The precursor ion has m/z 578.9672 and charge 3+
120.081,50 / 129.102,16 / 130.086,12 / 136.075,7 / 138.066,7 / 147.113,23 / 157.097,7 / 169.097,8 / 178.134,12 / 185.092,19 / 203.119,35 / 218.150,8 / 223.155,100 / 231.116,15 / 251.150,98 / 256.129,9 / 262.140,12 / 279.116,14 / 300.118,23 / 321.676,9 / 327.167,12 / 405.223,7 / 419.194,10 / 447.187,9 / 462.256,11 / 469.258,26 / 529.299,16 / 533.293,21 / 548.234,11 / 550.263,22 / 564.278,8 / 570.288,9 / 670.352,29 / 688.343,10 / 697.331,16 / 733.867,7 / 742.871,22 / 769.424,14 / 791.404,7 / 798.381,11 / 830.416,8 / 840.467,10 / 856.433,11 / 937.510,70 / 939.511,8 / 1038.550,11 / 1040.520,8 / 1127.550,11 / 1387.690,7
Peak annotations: 147.113 is y1, 262.140 is y2, 462.256 is y4, 533.293 is y5, 670.352 is y6, 769.424 is y7, 937.510 is y9, 469.258 is y9^2+, 1038.550 is y10, 1387.690 is y13, 742.871 is y14^2+, 251.150 is b2, 550.263 is b5, 697.331 is b6, 798.381 is b7, 129.102 is y1-H2O, 130.086 is y1-NH3, 327.167 is y6-NH3^2+, 733.867 is y14-H2O^2+, 223.155 is a2, 157.097 is int. PS-CO, 169.097 is int. PA, 185.092 is int. PS, 300.118 is int. PSD, 405.223 is int. PAVH, 447.187 is int. PSDF, 548.234 is int. PSDFT, 120.081 is F immonium
Best match: HLPSDFTPAVHASLDK
Estimated confidence: 99%
Elemental formula: C78H119N21O24
Calculated monoisotopic mass: 1733.8737 Da
Error: +3.5 ppm
Explained intensity: 74%
Cleavages seen: 11 of 15
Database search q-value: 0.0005
Protein match: Hemoglobin subunit alpha (HBA, P01966)
Organism: Bos taurus
Neutral mass: 1733.880 Da
Order taken from the database: H1-L2, S4-D5, P8-A9, S13-L14

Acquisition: Sample source (organism): Mus musculus. Conditions of this sample: material: brain. Digestion: trypsin. The data come from Q Exactive.